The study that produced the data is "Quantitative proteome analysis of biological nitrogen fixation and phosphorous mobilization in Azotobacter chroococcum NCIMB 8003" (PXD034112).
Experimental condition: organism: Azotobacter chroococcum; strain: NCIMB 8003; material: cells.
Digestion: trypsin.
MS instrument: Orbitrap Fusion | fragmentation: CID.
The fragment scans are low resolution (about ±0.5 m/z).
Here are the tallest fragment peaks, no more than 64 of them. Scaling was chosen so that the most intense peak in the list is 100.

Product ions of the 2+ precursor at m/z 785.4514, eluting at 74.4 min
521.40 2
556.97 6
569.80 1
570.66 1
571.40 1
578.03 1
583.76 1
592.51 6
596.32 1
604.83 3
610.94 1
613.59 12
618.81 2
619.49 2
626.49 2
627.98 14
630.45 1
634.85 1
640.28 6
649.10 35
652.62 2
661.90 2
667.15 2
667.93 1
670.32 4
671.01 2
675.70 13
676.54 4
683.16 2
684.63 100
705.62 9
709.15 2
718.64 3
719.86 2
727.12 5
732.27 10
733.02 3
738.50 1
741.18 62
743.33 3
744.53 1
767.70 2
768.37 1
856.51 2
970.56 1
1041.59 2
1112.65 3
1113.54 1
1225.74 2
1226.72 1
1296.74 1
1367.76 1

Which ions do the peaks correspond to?
b14++ (684.63), b15++ or y15-H2O++ (741.18), b13++ (649.10), b12++ (613.59), b15-H2O++ or b15-NH3++ (732.27), b11++ (556.97), b11 (1112.65), b7 (743.33), b12 (1225.74), b12 isotope (1226.72), b7 isotope (744.53), b11 isotope (1113.54)

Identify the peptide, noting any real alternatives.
{"AM[+15.9949]RPSAILNAALAALA": "very high"}

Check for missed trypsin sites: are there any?
There are none.

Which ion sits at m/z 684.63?
The peak at m/z 684.63 is the ion b14++, which here means the first 14 residues (AMRPSAILNAALAA), charge 2+.

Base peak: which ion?
For m/z 684.63, the assignment is b14++: the first 14 residues (AMRPSAILNAALAA), charge 2+.